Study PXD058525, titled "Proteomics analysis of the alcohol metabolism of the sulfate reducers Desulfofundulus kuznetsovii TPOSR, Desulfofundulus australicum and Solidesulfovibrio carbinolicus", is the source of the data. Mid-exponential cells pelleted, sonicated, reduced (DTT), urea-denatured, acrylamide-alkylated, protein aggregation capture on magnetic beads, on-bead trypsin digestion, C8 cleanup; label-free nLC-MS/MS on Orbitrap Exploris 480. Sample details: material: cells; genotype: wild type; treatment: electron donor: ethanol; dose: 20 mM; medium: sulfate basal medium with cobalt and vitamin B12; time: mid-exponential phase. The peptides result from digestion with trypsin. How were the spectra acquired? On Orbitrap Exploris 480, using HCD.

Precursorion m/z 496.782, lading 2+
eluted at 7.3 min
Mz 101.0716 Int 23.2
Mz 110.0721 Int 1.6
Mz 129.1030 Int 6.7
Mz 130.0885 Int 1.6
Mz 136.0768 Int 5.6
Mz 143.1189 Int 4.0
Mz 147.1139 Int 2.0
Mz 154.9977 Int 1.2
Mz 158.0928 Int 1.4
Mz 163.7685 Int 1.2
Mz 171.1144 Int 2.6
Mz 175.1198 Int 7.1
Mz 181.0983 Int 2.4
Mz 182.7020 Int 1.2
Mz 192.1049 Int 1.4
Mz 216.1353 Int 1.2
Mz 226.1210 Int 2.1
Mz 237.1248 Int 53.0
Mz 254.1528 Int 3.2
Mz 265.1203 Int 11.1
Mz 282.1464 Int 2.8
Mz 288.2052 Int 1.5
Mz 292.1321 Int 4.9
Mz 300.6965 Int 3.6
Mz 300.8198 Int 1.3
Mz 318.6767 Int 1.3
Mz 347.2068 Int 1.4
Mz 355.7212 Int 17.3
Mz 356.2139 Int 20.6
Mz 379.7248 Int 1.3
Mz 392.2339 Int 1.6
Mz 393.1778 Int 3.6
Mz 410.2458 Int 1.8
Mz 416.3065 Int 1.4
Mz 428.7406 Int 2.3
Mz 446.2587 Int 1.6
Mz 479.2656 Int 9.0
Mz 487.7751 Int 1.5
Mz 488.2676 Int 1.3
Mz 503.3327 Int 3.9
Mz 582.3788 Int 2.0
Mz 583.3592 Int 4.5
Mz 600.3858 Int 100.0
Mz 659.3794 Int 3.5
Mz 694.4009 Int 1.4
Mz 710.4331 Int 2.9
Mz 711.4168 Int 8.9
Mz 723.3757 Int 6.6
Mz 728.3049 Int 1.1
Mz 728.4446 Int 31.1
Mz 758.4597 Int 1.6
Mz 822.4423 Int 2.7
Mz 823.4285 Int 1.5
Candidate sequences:
#1 TYQPSKIR (confidence 99%)
Modifications: none
Elemental formula: C44H73N13O13
Backbone bonds with an ion: 6 of 7
Protein match: Large ribosomal subunit protein bL34 (rpmH, A0A4P6HLN0)
Protein positions: 5-12
Precursor neutral mass: 991.549 Da
Assignments: 175.12 [y1 +R] | 288.21 [y2 +I] | 503.33 [y4 +SK] | 600.39 [y5 +P] | 300.70 [y5++] | 728.44 [y6 +Q] | 446.26 [y7++ +Y] | 265.12 [b2 +TY] | 393.18 [b3 +Q] | 158.09 [y1-NH3] | 582.38 [y5-H2O] | 583.36 [y5-NH3] | 710.43 [y6-H2O] | 711.42 [y6-NH3] | 355.72 [y6-H2O++] | 356.21 [y6-NH3++] | 237.12 [a2] | 487.78 [parent-H2O++] | 488.27 [parent-NH3++] | 216.14 [int SK] | 226.12 [int QP] | 292.13 [int YQ] | 101.07 [imm(Q)] | 136.08 [imm(Y)]